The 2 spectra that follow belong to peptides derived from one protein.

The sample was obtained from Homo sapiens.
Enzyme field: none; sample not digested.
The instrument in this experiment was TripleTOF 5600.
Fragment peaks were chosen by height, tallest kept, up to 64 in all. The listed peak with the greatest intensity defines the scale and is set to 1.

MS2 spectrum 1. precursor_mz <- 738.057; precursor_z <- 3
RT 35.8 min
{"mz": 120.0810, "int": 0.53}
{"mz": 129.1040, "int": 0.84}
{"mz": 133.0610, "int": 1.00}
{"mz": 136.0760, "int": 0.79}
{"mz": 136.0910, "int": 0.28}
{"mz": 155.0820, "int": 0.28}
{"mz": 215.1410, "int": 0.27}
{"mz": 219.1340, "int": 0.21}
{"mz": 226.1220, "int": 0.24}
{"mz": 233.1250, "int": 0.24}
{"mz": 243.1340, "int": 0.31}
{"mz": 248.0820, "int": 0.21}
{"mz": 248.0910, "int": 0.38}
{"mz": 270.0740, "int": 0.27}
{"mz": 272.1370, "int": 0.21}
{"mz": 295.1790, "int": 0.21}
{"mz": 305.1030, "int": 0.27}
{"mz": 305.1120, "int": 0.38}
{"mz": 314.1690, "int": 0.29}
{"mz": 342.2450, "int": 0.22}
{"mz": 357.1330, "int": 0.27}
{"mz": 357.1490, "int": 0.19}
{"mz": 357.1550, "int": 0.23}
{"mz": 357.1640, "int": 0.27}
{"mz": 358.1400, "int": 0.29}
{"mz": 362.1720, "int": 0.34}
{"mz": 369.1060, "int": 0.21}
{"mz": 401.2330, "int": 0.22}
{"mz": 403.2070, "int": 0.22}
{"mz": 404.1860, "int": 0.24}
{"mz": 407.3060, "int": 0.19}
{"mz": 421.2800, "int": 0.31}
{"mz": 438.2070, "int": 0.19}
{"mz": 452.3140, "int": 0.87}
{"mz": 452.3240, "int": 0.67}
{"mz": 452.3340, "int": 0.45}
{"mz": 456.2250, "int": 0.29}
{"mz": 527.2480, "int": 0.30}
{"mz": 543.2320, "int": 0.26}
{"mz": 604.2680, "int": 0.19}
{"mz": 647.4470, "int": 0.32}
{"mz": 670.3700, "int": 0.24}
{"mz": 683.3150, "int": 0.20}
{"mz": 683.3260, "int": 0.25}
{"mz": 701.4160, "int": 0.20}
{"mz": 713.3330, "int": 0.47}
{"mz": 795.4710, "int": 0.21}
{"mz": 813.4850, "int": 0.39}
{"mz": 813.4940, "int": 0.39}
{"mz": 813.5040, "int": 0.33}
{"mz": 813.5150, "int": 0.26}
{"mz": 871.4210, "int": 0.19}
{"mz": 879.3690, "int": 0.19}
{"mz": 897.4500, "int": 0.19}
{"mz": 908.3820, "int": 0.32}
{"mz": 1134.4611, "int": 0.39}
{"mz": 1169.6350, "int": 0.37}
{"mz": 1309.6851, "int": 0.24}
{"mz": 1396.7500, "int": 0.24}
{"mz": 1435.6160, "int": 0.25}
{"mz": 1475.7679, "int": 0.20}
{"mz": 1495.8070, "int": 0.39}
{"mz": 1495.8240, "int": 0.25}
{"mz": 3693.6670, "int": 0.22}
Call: KPLLPYTPGSDVAGVIEAVGDN
P(correct): 99%
Peak annotations: y1 133.0610; immonium Y 136.0760; b4 452.3240; b7 813.4850; y2 248.0910; y3 305.1120; b11 1169.6350; int. PYT 362.1720; int. PLLP 421.2800; int. PGSDVA 527.2480; int. IEA 314.1690; b15 1495.8240; b14 1396.7500; b13++ 670.3700; y4 404.1860; b7-H2O 795.4710; y6 604.2680

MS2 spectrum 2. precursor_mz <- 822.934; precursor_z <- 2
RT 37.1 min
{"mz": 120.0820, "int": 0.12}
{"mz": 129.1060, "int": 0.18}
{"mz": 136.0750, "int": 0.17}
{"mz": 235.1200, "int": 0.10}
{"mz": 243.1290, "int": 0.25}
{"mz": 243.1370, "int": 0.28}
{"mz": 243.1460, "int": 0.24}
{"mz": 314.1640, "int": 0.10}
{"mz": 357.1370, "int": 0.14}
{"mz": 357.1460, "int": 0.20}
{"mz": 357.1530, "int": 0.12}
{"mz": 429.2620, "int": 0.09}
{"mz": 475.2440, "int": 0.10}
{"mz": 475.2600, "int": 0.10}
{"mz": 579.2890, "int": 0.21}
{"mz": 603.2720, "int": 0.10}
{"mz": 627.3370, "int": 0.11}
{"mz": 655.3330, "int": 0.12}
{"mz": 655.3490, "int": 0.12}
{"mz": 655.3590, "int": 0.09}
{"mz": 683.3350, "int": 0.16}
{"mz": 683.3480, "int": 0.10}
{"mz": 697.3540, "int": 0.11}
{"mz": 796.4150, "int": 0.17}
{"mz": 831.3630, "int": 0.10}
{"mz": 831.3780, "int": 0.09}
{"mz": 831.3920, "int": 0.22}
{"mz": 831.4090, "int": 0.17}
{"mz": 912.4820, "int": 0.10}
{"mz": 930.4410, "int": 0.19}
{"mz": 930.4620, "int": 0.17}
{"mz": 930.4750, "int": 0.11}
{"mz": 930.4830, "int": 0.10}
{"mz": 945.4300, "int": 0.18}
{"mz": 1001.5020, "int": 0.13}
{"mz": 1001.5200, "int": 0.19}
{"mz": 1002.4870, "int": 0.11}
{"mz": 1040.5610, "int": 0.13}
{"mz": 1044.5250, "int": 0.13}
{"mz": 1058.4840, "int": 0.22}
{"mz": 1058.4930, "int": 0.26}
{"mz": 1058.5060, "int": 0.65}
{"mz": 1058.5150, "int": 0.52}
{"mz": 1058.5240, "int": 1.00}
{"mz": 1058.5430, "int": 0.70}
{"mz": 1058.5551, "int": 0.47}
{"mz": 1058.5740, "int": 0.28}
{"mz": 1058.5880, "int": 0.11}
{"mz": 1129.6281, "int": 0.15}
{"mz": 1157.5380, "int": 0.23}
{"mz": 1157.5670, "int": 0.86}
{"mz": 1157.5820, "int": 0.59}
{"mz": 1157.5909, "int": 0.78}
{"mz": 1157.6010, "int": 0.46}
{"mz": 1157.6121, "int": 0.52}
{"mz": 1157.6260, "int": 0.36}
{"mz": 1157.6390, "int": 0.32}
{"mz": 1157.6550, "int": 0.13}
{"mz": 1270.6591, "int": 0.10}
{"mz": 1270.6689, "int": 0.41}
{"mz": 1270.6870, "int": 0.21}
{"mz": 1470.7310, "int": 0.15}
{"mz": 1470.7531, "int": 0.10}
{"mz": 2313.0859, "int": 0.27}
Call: LPYTPGSDVAGVIEAVG
P(correct): 99%
Peak annotations: b12 1157.5820; b11 1058.5150; b13 1270.6689; b8 831.3920; immonium Y 136.0750; b9 930.4620; b10 1001.5020; b15 1470.7531; b4 475.2600

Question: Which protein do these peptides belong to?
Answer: Quinone oxidoreductase (CRYZ, Q08257).

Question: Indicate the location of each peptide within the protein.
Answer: KPLLPYTPGSDVAGVIEAVGDN (62-83), LPYTPGSDVAGVIEAVG (65-81).

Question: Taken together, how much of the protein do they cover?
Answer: The peptides include 22 of the 329 residues of the protein (7%).